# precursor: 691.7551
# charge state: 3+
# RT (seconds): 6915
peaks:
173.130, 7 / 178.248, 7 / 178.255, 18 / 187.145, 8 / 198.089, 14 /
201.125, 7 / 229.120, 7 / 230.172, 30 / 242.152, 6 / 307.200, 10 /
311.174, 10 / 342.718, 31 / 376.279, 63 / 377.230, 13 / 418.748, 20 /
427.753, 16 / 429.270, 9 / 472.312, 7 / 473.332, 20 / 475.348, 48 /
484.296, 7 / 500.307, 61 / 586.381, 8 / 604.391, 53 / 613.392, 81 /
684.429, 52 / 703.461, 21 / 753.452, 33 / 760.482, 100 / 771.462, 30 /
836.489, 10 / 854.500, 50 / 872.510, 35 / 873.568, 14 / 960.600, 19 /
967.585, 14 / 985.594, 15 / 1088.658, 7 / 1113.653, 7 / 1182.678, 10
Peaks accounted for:
m/z 376.279: y1 +K(tmt)
m/z 475.348: y2 +V
m/z 604.391: y3 +E
m/z 703.461: y4 +V
m/z 760.482: y5 +G
m/z 873.568: y6 +I
m/z 960.600: y7 +S
m/z 1088.658: y8 +Q
m/z 429.270: b3 +(tmt)-AAG
m/z 500.307: b4 +A
m/z 613.392: b5 +L
m/z 684.429: b6 +A
m/z 771.462: b7 +S
m/z 872.510: b8 +T
m/z 985.594: b9 +L
m/z 1113.653: b10 +Q
m/z 586.381: y3-H2O
m/z 753.452: b7-H2O
m/z 854.500: b8-H2O
m/z 967.585: b9-H2O
m/z 1182.678: b11-H2O
m/z 472.312: a4
m/z 173.130: int(SI-CO)
m/z 201.125: int(SI)
m/z 229.120: int(VE)
m/z 242.152: int(LQ)
m/z 230.172: whole tag
Possible peptides: {"(tmt)-AAGALASTLQSIGVEVK(tmt)": 0.99}
Modifications: a TMT 6/10/11-plex tag on the N-terminus and a TMT 6/10/11-plex tag on K17
Monoisotopic mass: 2072.2247 Da
Precursor mass error: +9.0 ppm
Intensity explained: 81%
Cleavages seen: 14 of 16
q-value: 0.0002
Organism: Desulfitobacterium hafniense
Observed mass: 2072.243 Da

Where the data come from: In terms of species, the sample is from Desulfitobacterium hafniense DCB-2. Conditions of this sample: strain: DCB-2; material: cells; extract: OFF-Gel peptide fraction; fraction: 07. The protein sample was treated with trypsin for digestion. Instrument: Orbitrap Fusion Lumos; fragmentation: HCD.